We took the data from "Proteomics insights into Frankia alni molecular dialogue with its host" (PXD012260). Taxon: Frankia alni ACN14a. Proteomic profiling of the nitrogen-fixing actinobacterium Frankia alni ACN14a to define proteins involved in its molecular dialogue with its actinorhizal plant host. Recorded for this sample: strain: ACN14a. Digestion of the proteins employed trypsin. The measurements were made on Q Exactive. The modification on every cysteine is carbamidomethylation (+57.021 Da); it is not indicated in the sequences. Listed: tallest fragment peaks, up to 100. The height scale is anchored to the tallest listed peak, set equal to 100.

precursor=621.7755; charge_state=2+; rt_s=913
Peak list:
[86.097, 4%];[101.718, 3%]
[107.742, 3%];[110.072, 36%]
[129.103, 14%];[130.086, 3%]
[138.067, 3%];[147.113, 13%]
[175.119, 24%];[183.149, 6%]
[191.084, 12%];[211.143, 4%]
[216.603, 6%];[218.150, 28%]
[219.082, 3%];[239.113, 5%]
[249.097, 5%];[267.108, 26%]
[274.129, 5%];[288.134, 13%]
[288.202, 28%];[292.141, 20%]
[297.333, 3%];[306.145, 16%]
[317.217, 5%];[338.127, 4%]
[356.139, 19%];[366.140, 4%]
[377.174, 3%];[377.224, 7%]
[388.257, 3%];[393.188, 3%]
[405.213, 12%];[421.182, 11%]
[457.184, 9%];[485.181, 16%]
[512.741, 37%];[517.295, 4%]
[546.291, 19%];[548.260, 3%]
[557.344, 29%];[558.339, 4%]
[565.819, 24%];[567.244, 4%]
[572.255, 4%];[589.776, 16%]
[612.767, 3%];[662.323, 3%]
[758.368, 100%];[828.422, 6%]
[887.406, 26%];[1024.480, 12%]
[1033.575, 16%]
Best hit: M[Oxidation]AHEPDEELR (near certain)
Monoisotopic mass: 1241.5347 Da; Intensity explained: 63%; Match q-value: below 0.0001; Order not shown by the fragments: P5-D6
Fragment assignments:
y1	175.119
y2	288.202
y4	546.291
y6	758.368
y7	887.406
y8	1024.480
y8(2+)	512.741
y9(2+)	548.260
b2	219.082
b3	356.139
b4	485.181
b3-64	292.141
b3-18	338.127
b4-64	421.182
a2	191.084
a4	457.184
parent-64(2+)	589.776
parent-18(2+)	612.767
internal HE-28	239.113
internal HE-18	249.097
internal HE	267.108
L/I immonium	86.097
H immonium	110.072